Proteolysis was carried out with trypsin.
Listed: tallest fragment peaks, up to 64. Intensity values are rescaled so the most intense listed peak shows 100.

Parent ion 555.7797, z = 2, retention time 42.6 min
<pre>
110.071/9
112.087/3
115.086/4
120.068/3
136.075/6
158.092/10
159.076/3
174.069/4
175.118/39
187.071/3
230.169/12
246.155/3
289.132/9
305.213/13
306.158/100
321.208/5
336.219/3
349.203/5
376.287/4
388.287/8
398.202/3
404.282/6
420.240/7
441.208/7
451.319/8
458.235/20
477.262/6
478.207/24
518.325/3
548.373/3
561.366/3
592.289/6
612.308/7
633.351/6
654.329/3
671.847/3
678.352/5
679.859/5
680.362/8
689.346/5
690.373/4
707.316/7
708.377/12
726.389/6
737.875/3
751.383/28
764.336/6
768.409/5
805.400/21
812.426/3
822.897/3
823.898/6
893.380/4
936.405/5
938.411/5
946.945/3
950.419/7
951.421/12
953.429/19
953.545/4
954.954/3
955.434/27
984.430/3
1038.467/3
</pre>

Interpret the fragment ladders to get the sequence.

With m/z 555.7797 and charge 2+, the precursor has a neutral mass of 1109.545 Da.

Starting from water plus a proton (19.018), the y series reads from the C-terminus:
y1 175.118: +156.100 = R
y2 306.158: +131.040 = M
y4 478.207: +172.049 = a gap that fits D + G (order open)
From the final y ion to the whole peptide (MH+): 632.35 = residues left unassigned

Reading the b ions from the N-terminus, with a proton (1.007) as the start:
b1 404.282: +403.275 = V with the terminal +304.21
b2 518.325: +114.043 = N
b3 633.351: +115.026 = D
b4 690.373: +57.022 = G
b5 805.400: +115.027 = D
End of the b ladder to MH+ - H2O: 287.14 = a gap that fits M + R, or T + W (order open)

The matching sequence is (tmtpro)-VNDGDMR, which has a calculated mass of 1109.546 Da.

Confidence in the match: near certain
Explained peaks: 112.09 (imm. R-NH3) | 158.09 (y1-NH3) | 175.12 (y1) | 289.13 (y2-NH3) | 305.21 (tag ion) | 306.16 (y2) | 376.29 (a1) | 404.28 (b1) | 478.21 (y4) | 518.33 (b2) | 633.35 (b3) | 690.37 (b4) | 805.40 (b5)